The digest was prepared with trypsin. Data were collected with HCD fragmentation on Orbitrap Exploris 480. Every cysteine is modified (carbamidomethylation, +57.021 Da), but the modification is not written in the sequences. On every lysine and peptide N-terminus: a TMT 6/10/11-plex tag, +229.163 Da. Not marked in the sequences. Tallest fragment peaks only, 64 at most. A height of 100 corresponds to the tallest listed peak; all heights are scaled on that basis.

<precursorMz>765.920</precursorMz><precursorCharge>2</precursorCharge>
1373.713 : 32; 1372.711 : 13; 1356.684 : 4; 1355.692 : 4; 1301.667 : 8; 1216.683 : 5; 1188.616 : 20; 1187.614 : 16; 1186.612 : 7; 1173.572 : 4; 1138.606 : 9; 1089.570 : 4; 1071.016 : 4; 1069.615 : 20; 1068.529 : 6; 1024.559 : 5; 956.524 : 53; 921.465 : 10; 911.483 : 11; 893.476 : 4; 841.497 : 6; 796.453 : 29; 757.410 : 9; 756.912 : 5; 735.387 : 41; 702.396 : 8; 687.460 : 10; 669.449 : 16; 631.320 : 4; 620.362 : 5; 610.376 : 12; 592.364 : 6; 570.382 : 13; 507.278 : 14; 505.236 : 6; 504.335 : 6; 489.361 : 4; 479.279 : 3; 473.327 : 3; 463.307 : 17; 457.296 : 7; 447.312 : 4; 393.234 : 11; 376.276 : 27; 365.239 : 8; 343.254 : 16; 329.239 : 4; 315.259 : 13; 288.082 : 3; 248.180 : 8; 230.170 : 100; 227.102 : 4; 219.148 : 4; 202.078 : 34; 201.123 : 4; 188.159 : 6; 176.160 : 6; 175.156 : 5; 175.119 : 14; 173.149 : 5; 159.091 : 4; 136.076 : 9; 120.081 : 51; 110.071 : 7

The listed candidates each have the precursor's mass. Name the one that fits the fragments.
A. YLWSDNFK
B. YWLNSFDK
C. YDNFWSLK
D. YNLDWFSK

Option D. Matching b and y ions: 3 for A, 4 for B, 4 for C and 13 for D.

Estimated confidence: high
Peak identities: 120.081 (F immonium), 136.076 (Y immonium), 159.091 (W immonium), 230.170 (cleaved tag), 365.239 (a1), 376.276 (y1), 393.234 (b1), 463.307 (y2), 479.279 (a2), 507.278 (b2), 592.364 (a3), 610.376 (y3), 620.362 (b3), 735.387 (b4), 756.912 (prec-18(2+)), 757.410 (prec-17(2+)), 796.453 (y4), 893.476 (y5-18), 911.483 (y5), 921.465 (b5), 1024.559 (y6), 1068.529 (b6), 1138.606 (y7)